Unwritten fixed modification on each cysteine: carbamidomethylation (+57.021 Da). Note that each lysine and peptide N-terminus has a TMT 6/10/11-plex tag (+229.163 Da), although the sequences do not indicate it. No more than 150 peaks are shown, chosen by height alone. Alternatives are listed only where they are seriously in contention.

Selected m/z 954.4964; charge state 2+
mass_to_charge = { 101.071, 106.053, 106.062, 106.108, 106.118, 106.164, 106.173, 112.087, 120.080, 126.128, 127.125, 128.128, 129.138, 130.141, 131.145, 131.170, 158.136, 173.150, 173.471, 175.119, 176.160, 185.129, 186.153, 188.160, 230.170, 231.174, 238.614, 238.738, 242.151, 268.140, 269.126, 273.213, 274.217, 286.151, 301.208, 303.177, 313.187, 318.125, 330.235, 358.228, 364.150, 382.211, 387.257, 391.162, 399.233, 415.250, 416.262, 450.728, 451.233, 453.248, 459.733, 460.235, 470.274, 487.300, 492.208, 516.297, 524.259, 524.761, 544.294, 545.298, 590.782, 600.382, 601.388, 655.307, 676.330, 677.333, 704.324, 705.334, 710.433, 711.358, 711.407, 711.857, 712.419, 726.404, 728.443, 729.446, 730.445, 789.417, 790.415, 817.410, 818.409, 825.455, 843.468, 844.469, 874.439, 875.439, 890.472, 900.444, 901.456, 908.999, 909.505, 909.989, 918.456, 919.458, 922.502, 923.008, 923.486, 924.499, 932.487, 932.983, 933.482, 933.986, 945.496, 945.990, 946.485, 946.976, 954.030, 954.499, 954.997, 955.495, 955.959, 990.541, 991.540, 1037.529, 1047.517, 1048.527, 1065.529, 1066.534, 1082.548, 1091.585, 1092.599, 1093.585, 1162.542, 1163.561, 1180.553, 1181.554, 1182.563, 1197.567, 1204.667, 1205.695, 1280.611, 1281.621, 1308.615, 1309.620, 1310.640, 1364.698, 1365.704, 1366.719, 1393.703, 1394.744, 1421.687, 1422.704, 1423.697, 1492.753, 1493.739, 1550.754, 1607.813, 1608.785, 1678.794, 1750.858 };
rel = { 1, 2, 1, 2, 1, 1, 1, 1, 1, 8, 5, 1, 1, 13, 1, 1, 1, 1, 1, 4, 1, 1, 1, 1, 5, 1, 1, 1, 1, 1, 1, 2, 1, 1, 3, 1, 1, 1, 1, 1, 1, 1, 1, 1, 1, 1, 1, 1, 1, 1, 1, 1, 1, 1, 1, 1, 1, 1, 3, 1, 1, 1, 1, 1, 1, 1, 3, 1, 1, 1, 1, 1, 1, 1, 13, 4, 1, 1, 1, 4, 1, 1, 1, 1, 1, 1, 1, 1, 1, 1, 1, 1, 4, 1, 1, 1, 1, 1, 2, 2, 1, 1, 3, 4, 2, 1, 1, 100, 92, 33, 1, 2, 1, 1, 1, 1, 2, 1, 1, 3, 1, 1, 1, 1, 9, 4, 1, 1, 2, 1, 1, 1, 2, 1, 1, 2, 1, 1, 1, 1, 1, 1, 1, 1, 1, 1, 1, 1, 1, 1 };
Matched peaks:
- 175.119: y1
- 303.177: y2
- 416.262: y3
- 487.300: y4
- 600.382: y5
- 728.443: y6
- 843.468: y7
- 990.541: y8
- 1091.585: y9
- 1204.667: y10
- 1364.698: y11
- 1493.739: y12
- 1550.754: y13
- 301.208: b1
- 358.228: b2
- 415.250: b3
- 544.294: b4
- 704.324: b5
- 817.410: b6
- 918.456: b7
- 1065.529: b8
- 1180.553: b9
- 1308.615: b10
- 1421.687: b11
- 286.151: y2-17
- 399.233: y3-17
- 470.274: y4-17
- 711.407: y6-17
- 825.455: y7-18
- 900.444: b7-18
- 1047.517: b8-18
- 1162.542: b9-18
- 273.213: a1
- 330.235: a2
- 387.257: a3
- 516.297: a4
- 676.330: a5
- 789.417: a6
- 1037.529: a8
- 1280.611: a10
- 1393.703: a11
- 945.496: precursor-18^2+
- 945.990: precursor-17^2+
- 954.499: precursor^2+
- 185.129: LA internal
- 242.151: QL internal
- 313.187: QLA internal
- 364.150: TFD internal
- 391.162: FDQ internal
- 492.208: TFDQ internal
- 101.071: Imm-Q
- 112.087: Imm-R-17
- 120.080: Imm-F
- 230.170: tag ion
- 126.128: tag reporter
- 127.125: tag reporter
- 128.128: tag reporter
- 129.138: tag reporter
- 130.141: tag reporter
- 131.145: tag reporter
- 231.174: tag ion iso1
- 274.217: a1 iso1
- 545.298: b4 iso1
- 601.388: y5 iso1
- 677.333: a5 iso1
- 729.446: y6 iso1
- 730.445: y6 iso2
- 790.415: a6 iso1
- 818.409: b6 iso1
- 844.469: y7 iso1
- 919.458: b7 iso1
- 946.485: precursor-17^2+ iso1
- 954.997: precursor^2+ iso1
- 955.495: precursor^2+ iso2
- 991.540: y8 iso1
- 1048.527: b8-18 iso1
- 1066.534: b8 iso1
- 1181.554: b9 iso1
- 1182.563: b9 iso2
- 1281.621: a10 iso1
- 1309.620: b10 iso1
- 1365.704: y11 iso1
- 1366.719: y11 iso2
Candidate: AGGECLTFDQLALQR
Certainty: 99%
Modifications: only the fixed ones
Elemental formula: C79[13C]4H135N22[15N]O26S
Calculated mass: 1906.9774 Da
Share of listed intensity explained: 90%
Bonds covered: 14 of 14
Protein: Large ribosomal subunit protein uL15/eL18 domain-containing protein (CHLRE_12g512600v5, A8IKZ2)
Taxon: Chlamydomonas reinhardtii
Neutral mass: 1906.978 Da
Residues the ladder does not order: none

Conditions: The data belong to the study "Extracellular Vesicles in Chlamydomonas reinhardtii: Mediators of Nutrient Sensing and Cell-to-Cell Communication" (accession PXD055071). Source organism: Chlamydomonas reinhardtii. Protein digestion was performed with trypsin. The measurements used Orbitrap Fusion as the mass spectrometer and HCD for fragmentation.